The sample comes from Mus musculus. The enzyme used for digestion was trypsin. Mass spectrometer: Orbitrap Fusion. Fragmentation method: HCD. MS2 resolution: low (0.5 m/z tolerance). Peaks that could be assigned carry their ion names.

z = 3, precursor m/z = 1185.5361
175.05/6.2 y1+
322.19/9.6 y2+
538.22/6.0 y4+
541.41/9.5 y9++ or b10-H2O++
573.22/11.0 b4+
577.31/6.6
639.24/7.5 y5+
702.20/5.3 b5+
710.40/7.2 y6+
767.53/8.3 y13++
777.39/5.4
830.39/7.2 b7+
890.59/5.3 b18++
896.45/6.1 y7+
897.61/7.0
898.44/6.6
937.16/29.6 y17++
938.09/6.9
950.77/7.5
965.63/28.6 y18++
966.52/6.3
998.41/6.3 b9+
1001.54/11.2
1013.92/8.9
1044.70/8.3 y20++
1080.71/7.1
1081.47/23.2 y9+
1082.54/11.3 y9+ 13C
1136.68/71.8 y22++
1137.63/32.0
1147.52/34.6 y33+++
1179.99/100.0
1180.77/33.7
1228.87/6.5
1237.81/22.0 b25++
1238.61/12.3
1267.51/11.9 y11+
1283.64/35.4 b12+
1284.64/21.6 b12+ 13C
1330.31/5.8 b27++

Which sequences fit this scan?
DRWDEAGPATALPSSAGPGQGHEADGQWATSEFR (99%)

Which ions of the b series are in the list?
b4, b5, b7, b9, b12, b18, b25 and b27.

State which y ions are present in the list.
y1, y2, y4, y5, y6, y7, y9, y11, y13, y17, y18, y20, y22 and y33.

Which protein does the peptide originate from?
Death-inducer obliterator 1 (Dido1, Q8C9B9), residues 2050 to 2083.